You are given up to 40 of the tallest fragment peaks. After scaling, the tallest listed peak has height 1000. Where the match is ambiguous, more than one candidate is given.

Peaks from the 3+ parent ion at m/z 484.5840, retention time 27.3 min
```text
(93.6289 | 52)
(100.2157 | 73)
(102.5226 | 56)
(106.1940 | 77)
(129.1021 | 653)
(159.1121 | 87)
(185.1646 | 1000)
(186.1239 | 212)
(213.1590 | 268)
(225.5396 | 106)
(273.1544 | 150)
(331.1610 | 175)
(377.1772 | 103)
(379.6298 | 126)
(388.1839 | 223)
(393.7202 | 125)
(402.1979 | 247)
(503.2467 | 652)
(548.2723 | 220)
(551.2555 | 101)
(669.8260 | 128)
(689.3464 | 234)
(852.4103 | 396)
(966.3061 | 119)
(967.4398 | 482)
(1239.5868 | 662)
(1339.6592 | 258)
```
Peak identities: 331.1610 = y3 +N(-nh3)SK, 402.1979 = y4 +A, 503.2467 = y5 +T, 689.3464 = y7 +SV, 852.4103 = y8 +Y, 967.4398 = y9 +D, 548.2723 = y10 2+ +K, 1239.5868 = y12 +SG, 669.8260 = y13 2+ +V, 213.1590 = b2 +IV, 129.1021 = y1-H2O, 185.1646 = a2, 186.1239 = int GK, 273.1544 = int SGK, 388.1839 = int SGKD
Sequence: IVSGKDYSVTAN(-nh3)SK, moderate, 70%

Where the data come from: Sample conditions: material: aldolase protein. Proteins were digested with trypsin. Tandem mass spectra were obtained by HCD.